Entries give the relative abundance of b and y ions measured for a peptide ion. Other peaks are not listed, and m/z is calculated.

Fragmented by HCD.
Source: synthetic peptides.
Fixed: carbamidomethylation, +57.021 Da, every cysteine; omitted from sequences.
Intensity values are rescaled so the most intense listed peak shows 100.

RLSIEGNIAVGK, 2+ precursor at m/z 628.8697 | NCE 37
147.113 <21> = y1
204.134 <76> = y2
270.192 <1> = b2
303.203 <26> = y3
328.690 <2> = b6++
357.224 <2> = b3
374.240 <11> = y4
385.711 <7> = b7++
442.253 <7> = b8++
470.309 <7> = b4
477.772 <1> = b9++
487.324 <2> = y5
599.351 <18> = b5
656.373 <13> = b6
658.388 <1> = y7
770.416 <100> = b7
787.431 <1> = y8
883.500 <25> = b8
900.515 <1> = y9
954.537 <49> = b9
987.547 <1> = y10
1053.605 <11> = b10
1100.631 <1> = y11
1110.627 <6> = b11

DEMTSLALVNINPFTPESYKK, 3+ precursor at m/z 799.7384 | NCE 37
147.113 <13> = y1
245.077 <100> = b2
275.208 <12> = y2
525.303 <11> = y4
654.346 <7> = y5
751.398 <61> = y6
852.446 <18> = y7
999.515 <8> = y8
1096.567 <55> = y9
1210.610 <25> = y10
1323.694 <10> = y11
1437.737 <16> = y12

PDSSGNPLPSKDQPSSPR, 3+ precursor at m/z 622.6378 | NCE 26
175.119 <3> = y1
213.087 <34> = b2
272.148 <3> = y5++
300.119 <10> = b3
359.204 <3> = y3
446.236 <2> = y4
543.289 <62> = y5
549.781 <100> = y10++
558.215 <70> = b6
598.283 <16> = b12++
606.323 <4> = y11++
654.849 <83> = y12++
662.312 <20> = b13++
671.347 <25> = y6
711.870 <12> = y13++
740.381 <26> = y14++
768.352 <29> = b8
783.897 <27> = y15++
786.374 <25> = y7
827.413 <88> = y16++
884.927 <82> = y17++
1080.532 <4> = b11
1098.554 <78> = y10

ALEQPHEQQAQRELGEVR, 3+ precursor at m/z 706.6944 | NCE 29
175.119 <5> = y1
185.128 <15> = b2
274.187 <14> = y2
314.171 <9> = b3
442.230 <3> = b4
460.251 <1> = y4
493.773 <1> = y8++
529.291 <1> = y9++
573.336 <2> = y5
593.320 <2> = y10++
657.350 <9> = y11++
676.341 <2> = b6
721.871 <11> = y12++
790.400 <14> = y13++
805.384 <1> = b7
829.916 <2> = b14++
838.927 <100> = y14++
858.427 <1> = b15++
902.956 <11> = y15++
922.948 <6> = b16++
967.477 <19> = y16++
972.482 <1> = b17++
1024.019 <1> = y17++

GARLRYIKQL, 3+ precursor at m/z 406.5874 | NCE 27
129.066 <2> = b2
132.102 <13> = y1
260.160 <1> = y2
277.680 <5> = b5++
285.167 <2> = b3
359.211 <7> = b6++
388.255 <1> = y3
410.756 <1> = y6++
415.753 <24> = b7++
467.298 <1> = y7++
479.801 <100> = b8++
501.340 <1> = y4
543.830 <30> = b9++
554.352 <1> = b5
664.403 <1> = y5
830.500 <1> = b7
958.594 <1> = b8

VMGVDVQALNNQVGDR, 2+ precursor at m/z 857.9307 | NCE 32
175.119 <31> = y1
231.116 <43> = b2
288.138 <71> = b3
290.146 <4> = y2
347.167 <37> = y3
387.206 <8> = b4
446.236 <18> = y4
502.233 <32> = b5
574.294 <10> = y5
601.301 <6> = b6
688.337 <23> = y6
729.360 <5> = b7
800.397 <4> = b8
802.380 <57> = y7
913.481 <2> = b9
915.464 <62> = y8
986.501 <100> = y9
1114.560 <96> = y10
1213.628 <38> = y11
1328.655 <70> = y12
1427.724 <4> = y13
1484.745 <27> = y14

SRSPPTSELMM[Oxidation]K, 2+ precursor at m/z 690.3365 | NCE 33
147.113 <34> = y1
244.140 <20> = b2
294.148 <59> = y2
331.172 <25> = b3
421.704 <31> = b8++
425.189 <25> = y3
478.246 <24> = b9++
525.254 <9> = y9++
538.273 <13> = y4
543.766 <6> = b10++
626.326 <16> = b6
713.358 <10> = b7
842.400 <100> = b8
952.448 <8> = y8
955.484 <71> = b9
1049.501 <9> = y9
1086.525 <74> = b10
1136.533 <7> = y10
1233.560 <14> = b11

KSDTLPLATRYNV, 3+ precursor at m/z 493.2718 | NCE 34
118.086 <6> = y1
216.134 <2> = b2
232.129 <2> = y2
273.150 <2> = b5++
321.676 <7> = b6++
331.161 <9> = b3
395.193 <1> = y3
432.209 <18> = b4
464.261 <1> = b9++
467.261 <10> = y8++
542.311 <4> = b10++
545.293 <100> = b5
551.294 <5> = y4
623.843 <1> = b11++
642.346 <7> = b6
652.341 <37> = y5
680.865 <4> = b12++
723.378 <90> = y6
755.430 <9> = b7
826.467 <1> = b8
836.462 <30> = y7
933.515 <14> = y8

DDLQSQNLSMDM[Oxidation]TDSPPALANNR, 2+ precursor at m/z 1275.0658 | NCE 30
175.119 <6> = y1
231.061 <2> = b2
289.162 <11> = y2
344.145 <14> = b3
403.205 <24> = y3
472.204 <9> = b4
474.242 <44> = y4
559.236 <7> = b5
587.326 <22> = y5
658.363 <4> = y6
687.294 <3> = b6
755.416 <21> = y7
801.337 <10> = b7
852.469 <100> = y8
914.421 <21> = b8
939.501 <38> = y9
1001.453 <3> = b9
1054.528 <13> = y10
1155.575 <9> = y11
1302.611 <6> = y12
1417.638 <9> = y13
1548.678 <4> = y14
1635.710 <13> = y15
1748.794 <2> = y16

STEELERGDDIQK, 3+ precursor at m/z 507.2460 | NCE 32
147.113 <23> = y1
189.087 <28> = b2
275.171 <9> = y2
388.255 <12> = y3
416.220 <6> = y7++
423.204 <8> = b7++
480.741 <11> = y8++
503.282 <7> = y4
537.283 <22> = y9++
601.804 <47> = y10++
666.326 <100> = y11++
675.331 <3> = y6
716.849 <15> = y12++
831.432 <2> = y7
1132.475 <2> = b10